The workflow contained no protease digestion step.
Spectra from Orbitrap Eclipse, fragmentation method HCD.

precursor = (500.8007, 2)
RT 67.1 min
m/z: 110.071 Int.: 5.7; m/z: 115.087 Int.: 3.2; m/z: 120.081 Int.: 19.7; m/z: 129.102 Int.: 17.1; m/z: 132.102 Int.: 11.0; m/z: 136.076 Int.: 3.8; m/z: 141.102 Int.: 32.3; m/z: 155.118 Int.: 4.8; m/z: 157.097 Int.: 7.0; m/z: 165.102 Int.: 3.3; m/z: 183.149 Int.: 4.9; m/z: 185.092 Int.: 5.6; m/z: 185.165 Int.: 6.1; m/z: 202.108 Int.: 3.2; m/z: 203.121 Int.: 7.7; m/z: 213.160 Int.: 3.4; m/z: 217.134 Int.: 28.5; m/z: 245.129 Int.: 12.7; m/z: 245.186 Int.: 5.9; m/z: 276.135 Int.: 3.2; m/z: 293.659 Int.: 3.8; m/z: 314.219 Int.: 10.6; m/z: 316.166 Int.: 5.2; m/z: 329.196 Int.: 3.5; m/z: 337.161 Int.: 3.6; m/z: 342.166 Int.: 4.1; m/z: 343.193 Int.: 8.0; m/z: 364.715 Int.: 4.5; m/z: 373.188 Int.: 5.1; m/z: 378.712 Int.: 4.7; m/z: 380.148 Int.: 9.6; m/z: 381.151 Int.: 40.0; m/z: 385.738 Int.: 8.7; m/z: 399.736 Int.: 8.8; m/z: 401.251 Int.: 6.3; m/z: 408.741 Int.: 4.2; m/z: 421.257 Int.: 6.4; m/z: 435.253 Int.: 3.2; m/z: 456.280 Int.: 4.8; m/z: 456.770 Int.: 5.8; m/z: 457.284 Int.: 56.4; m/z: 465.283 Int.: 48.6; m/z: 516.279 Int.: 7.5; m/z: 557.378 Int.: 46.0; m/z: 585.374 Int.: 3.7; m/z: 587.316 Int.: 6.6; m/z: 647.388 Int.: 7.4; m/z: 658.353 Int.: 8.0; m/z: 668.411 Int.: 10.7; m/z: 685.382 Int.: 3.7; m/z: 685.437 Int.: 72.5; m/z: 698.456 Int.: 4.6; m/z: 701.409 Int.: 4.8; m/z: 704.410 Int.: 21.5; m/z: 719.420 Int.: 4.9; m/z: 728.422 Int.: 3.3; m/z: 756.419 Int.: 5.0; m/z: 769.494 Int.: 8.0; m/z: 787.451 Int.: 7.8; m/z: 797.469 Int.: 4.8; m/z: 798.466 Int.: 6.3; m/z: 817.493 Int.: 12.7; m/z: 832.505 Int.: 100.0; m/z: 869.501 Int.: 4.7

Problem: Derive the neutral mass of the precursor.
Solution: Result 999.587 Da; calc: (m/z − 1.00728) × 2.

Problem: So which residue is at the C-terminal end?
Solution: L/I = leucine or isoleucine.

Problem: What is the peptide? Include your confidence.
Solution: APFQGRVLI (confidence 0.99)

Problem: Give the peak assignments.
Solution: 832.505 = y7 | 685.437 = y6 | 465.283 = y8^2 | 557.378 = y5 | 141.102 = a2 | 217.134 = int PF-CO | 120.081 = immonium F | 245.129 = int PF | 132.102 = y1 | 668.411 = y6-NH3 | 185.165 = int VL-CO | 245.186 = y2 | 456.770 = y8-NH3^2 | 316.166 = b3 | 373.188 = int PFQ | 756.419 = b7 | 378.712 = b7^2 | 869.501 = b8 | 685.382 = int PFQGRV | 213.160 = int VL | 728.422 = a7 | 435.253 = b8^2 | 276.135 = int FQ

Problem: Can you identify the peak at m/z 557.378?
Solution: That's y5 at m/z 557.378, in other words the last 5 residues (GRVLI), charge 1+.

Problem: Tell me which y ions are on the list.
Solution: y1, y2, y5, y6, y7 and y8.

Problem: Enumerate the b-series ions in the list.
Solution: b3, b7 and b8.